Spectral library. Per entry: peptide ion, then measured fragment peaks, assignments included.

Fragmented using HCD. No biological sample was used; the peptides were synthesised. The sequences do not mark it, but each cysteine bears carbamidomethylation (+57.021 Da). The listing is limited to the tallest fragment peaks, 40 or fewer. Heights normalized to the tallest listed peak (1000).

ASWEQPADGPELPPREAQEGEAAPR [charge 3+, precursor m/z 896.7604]
	130.07 = 102
	132.08 = 55
	158.09 = 56 = y1-NH3
	159.09 = 1000 = imm. W
	170.06 = 99
	175.12 = 130 = y1
	187.09 = 83
	227.10 = 80 = internal-PE
	240.10 = 60
	246.12 = 73 = internal-SW-CO
	255.14 = 243 = y2-NH3
	256.11 = 59 = internal-SW-H2O
	272.17 = 109 = y2
	274.12 = 122 = internal-SW
	284.12 = 213 = internal-PAD
	299.10 = 118
	316.13 = 196 = internal-WE
	327.14 = 237 = b3-H2O
	341.15 = 66 = internal-PADG
	345.16 = 56 = b3
	414.25 = 222 = y4
	474.20 = 58 = b4
	567.24 = 67 = internal-PADGPE
	600.31 = 199 = y6
	652.33 = 74
	695.84 = 106 = y13-NH3 2+
	704.35 = 428 = y13 2+
	760.90 = 251 = y14 2+
	833.42 = 293
	873.94 = 69 = y16 2+
	902.45 = 927 = y17 2+
	928.45 = 86 = y9
	959.96 = 56 = y18 2+
	960.47 = 88 = y18 2+ 13C
	994.46 = 63
	995.48 = 86 = y19 2+
	1044.01 = 326 = y20 2+
	1057.48 = 68 = y10
	1293.62 = 73 = y12-NH3
	1390.67 = 244 = y13-NH3
Match confidence: 99%